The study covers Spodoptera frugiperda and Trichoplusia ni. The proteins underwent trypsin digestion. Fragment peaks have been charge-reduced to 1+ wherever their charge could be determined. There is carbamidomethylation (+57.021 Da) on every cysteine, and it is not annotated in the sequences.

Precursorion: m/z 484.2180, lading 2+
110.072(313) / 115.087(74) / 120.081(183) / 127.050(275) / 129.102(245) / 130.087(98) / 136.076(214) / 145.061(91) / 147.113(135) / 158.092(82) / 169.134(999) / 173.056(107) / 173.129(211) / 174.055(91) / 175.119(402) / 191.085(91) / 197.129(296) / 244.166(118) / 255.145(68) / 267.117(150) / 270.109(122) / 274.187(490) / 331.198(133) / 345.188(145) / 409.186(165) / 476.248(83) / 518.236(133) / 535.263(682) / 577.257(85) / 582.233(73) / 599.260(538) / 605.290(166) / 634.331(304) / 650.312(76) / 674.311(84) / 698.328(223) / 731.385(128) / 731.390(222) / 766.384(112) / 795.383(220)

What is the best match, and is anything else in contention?
GDPVW(kyn)SM(ox)R [90%]

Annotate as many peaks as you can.
y1 = 175.119; y3 = 409.186; y4 = 599.260; y5 = 698.328; y6 = 795.383; b2 = 173.056; b3 = 270.109; y1-NH3 = 158.092; y3-CH4SO = 345.188; y4-CH4SO = 535.263; y4-NH3 = 582.233; y5-CH4SO = 634.331; y6-CH4SO = 731.385; a2 = 145.061